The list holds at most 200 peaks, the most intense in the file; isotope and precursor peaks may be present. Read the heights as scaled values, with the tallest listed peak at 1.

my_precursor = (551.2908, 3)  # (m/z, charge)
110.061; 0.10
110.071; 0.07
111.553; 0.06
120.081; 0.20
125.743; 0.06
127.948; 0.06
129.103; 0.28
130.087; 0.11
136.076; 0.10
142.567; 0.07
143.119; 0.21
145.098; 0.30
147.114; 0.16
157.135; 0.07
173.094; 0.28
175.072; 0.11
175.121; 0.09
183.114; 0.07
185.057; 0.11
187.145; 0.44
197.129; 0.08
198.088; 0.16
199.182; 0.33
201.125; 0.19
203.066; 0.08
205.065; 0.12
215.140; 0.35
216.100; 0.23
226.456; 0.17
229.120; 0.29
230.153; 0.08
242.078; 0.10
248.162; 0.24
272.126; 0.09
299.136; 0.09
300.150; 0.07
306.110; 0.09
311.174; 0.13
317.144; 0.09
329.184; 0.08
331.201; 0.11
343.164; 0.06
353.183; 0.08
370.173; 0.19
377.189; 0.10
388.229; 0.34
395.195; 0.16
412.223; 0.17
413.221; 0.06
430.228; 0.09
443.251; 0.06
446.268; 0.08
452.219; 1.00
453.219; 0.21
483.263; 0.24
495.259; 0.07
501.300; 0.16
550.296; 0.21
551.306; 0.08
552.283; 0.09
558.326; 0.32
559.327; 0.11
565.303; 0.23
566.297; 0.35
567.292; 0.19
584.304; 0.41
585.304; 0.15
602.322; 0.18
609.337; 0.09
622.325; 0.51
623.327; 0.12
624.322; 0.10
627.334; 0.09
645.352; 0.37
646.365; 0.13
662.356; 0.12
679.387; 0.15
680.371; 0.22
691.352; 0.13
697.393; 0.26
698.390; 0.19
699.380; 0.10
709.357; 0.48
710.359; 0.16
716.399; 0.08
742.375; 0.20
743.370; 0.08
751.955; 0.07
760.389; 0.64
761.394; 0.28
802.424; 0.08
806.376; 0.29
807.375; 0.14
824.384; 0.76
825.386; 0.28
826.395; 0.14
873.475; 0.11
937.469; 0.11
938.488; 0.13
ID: ATNTLTLIDSGIGM[Oxidation]TK
ID confidence: 0.99
Modified residues: oxidation on M14; Monoisotopic mass: 1650.8498 Da; Precursor mass error: +0.4 ppm; Intensity explained: 67%; Cleavages seen: 11 of 15
Explained peaks: y1-18 (129.103) | y1-17 (130.087) | a2 (145.098) | y1 (147.114) | b2 (173.094) | internal-DS-28 (175.072) | internal-DS-18 (185.057) | internal-TL-28 (187.145) | internal-TL-18 (197.129) | internal-TN-18 (198.088) | internal-ID-28 (201.125) | internal-DS (203.066) | internal-GM[Oxidation] (205.065) | internal-TL (215.140) | internal-TN (216.100) | internal-ID (229.120) | y2-18 (230.153) | y2 (248.162) | internal-GM[Oxidation]T (306.110) | internal-NTL-18 (311.174) | internal-NTL (329.184) | y3-64 (331.201) | b4-18 (370.173) | y3-18 (377.189) | y3 (395.195) | internal-TNTL (430.228) | internal-TLID (443.251) | y4 (452.219) | y4 iso1 (453.219) | b5-18 (483.263) | y6-64 (558.326) | y6-64 iso1 (559.327) | y5 (565.303) | b6-18 (584.304) | b6-18 iso1 (585.304) | b6 (602.322) | y6 (622.325) | y6 iso1 (623.327) | y7-18 (691.352) | b7-18 (697.393) | b7-18 iso1 (698.390) | y7 (709.357) | y7 iso1 (710.359) | y8-64 (760.389) | y8-64 iso1 (761.394) | y8-18 (806.376) | y8-18 iso1 (807.375) | y8 (824.384) | y8 iso1 (825.386) | y8 iso2 (826.395) | y9-64 (873.475) | y9 (937.469)

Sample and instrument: The proteins underwent trypsin digestion. The fragmentation method was HCD.